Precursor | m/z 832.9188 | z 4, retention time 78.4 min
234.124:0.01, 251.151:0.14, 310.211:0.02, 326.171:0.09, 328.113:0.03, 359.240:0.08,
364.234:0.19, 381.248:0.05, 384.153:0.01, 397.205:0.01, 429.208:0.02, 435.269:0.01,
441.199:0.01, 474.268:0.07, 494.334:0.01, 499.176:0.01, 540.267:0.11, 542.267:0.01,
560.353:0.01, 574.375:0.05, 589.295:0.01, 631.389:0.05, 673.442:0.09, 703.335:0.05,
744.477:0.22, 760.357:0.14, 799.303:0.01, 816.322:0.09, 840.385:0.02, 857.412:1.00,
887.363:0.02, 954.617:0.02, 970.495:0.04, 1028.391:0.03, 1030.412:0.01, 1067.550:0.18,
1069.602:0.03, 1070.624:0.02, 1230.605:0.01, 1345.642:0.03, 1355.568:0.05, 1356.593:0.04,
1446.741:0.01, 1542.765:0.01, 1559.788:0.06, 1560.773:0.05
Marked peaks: {"y3+": 359.240, "y4+": 474.268, "y5+": 589.295, "y6+": 703.335, "y7+": 760.357, "y8+": 857.412, "y8++": 429.208, "y9+": 970.495, "y10+": 1067.550, "y11+": 1230.605, "y12+": 1345.642, "b2+": 251.151, "b3+": 364.234, "b5+": 574.375, "b6+": 673.442, "b7+": 744.477, "b9+": 954.617, "b14+": 1559.788, "y8-NH3+": 840.385, "b14-NH3+": 1542.765, "int(PIV)": 310.211, "int(PLD)": 326.171, "int(DPD)": 328.113, "int(PIVA)": 381.248, "int(PGND)": 384.153, "int(DPDL)": 441.199, "int(PGNDD)": 499.176, "int(PDLVD)": 540.267}
Candidates:
1) LHIPIVAPLDTNC(cam)DPDLVDYPIPGNDDAIR (prob. 99%)
Chemical formula: C147H230N38O48S
Theoretical neutral mass: 3327.6445 Da
Share of listed intensity explained: 85%
Observed mass: 3327.646 Da

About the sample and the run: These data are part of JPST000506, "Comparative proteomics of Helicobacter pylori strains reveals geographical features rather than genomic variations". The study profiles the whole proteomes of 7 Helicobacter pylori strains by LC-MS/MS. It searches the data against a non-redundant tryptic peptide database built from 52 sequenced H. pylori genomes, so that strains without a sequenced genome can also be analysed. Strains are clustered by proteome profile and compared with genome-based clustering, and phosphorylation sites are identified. Experimental condition: organism: Helicobacter pylori. Digestion protease: trypsin.